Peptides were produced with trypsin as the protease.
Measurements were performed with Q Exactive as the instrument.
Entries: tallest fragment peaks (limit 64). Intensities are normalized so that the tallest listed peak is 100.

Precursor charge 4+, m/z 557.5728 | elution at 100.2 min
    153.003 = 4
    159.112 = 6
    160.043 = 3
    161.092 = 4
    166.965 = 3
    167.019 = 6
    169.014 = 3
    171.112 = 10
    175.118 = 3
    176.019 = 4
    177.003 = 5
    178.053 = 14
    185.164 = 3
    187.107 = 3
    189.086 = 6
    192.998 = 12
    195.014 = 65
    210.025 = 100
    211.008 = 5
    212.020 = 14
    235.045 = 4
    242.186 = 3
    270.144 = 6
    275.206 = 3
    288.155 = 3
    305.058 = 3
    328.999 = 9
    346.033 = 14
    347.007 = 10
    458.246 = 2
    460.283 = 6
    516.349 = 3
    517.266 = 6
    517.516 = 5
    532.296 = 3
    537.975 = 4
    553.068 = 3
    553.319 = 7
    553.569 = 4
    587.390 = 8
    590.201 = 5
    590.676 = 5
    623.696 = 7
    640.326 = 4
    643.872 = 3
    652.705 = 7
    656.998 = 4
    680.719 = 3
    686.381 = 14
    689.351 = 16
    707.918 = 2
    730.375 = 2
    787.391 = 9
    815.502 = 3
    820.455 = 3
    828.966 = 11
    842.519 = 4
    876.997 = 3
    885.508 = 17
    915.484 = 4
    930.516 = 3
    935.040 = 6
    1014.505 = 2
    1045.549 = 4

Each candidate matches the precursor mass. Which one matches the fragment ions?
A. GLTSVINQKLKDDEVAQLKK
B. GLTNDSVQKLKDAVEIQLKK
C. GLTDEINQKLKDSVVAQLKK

Answer: A (GLTSVINQKLKDDEVAQLKK). Ion types: b and y; matched: 16 for A, 5 for B and 6 for C.

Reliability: confident
Assigned peaks:
mz,ion
885.51,y15^2+
686.38,y18^3+
828.97,y14^2+
171.11,b2
587.39,y5
652.71,y17^3+
553.32,precursor-NH3^4+
623.70,y16^3+
270.14,internal TSV-H2O
935.04,y16^2+
590.68,y15^3+
553.57,precursor-NH3^4+ iso1
1045.55,y9
553.07,precursor-H2O^4+
820.46,y14-NH3^2+
288.16,internal TSV
877.00,y15-NH3^2+
643.87,y11^2+
815.50,y7
930.52,y8
275.21,y2
516.35,y4
707.92,y12^2+